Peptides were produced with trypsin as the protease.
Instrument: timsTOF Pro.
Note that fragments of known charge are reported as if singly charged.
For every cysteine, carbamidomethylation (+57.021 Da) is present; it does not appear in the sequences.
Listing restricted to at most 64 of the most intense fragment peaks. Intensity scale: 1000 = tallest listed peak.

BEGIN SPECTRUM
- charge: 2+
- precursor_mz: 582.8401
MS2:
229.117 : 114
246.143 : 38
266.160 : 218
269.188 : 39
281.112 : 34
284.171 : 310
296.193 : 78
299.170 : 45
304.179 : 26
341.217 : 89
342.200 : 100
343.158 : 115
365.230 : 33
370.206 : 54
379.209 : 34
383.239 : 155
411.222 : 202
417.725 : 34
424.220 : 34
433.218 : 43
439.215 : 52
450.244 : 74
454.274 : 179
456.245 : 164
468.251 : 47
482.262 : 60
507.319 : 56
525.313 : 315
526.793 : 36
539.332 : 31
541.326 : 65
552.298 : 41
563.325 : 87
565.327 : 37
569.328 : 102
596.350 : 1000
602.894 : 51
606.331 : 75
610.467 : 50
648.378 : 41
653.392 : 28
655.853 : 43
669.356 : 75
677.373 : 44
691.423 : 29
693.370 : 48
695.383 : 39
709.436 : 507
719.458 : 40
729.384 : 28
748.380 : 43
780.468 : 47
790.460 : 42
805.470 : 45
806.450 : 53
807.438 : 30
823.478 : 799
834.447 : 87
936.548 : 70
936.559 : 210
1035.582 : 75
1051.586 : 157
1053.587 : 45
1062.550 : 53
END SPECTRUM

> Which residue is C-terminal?
K, that is, lysine.

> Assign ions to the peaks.
284.171 y2, 383.239 y3, 454.274 y4, 525.313 y5, 596.350 y6, 709.436 y7, 823.478 y8, 936.559 y9, 1051.586 y10, 229.117 b2, 342.200 b3, 456.245 b4, 569.328 b5, 266.160 y2-H2O, 365.230 y3-H2O, 806.450 y8-NH3, 439.215 b4-NH3, 552.298 b5-NH3, 299.170 int NLA, 341.217 int LNL, 343.158 int DLN, 370.206 int NLAA, 379.209 int AAVH

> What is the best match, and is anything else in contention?
  LDLNLAAAVHK (0.99)

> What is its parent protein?
Lysine-specific demethylase 5C (Kdm5c, P41230), residues 658 to 668.